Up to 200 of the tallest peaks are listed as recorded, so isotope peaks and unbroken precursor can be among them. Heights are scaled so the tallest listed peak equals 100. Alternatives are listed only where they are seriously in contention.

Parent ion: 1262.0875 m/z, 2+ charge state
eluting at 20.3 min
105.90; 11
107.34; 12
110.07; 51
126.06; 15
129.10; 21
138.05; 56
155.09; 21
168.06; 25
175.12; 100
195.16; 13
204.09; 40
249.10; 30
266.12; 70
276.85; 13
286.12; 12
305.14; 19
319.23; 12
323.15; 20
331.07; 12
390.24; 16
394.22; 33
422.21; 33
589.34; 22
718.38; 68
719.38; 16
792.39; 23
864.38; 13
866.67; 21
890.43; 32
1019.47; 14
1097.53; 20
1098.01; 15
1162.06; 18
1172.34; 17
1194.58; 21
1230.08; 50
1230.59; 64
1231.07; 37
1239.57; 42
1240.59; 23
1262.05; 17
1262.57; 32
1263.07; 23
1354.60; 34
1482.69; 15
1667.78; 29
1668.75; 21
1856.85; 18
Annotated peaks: 175.12 = y1 | 390.24 = y3 | 589.34 = y5 | 718.38 = y6 | 890.43 = y8 | 1239.57 = y11 | 1354.60 = y12 | 1482.69 = y13 | 1667.78 = y15 | 266.12 = b2 | 323.15 = b3 | 422.21 = b4 | 249.10 = b2-17 | 305.14 = b3-18 | 394.22 = a4 | 1230.08 = parent-64^2+ | 110.07 = H immonium | 719.38 = y6 M+1
Candidates, best first:
1. HQGVMVGM[+15.9949]GQKDSYVGDEAQSKR - 0.50
2. HQGVM[+15.9949]VGMGQKDSYVGDEAQSKR - 0.45

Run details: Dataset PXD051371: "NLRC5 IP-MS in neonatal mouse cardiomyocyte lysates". Species: Mus musculus. Cleaved with trypsin. The fragmentation method was HCD, and the measurements were made on Q Exactive HF.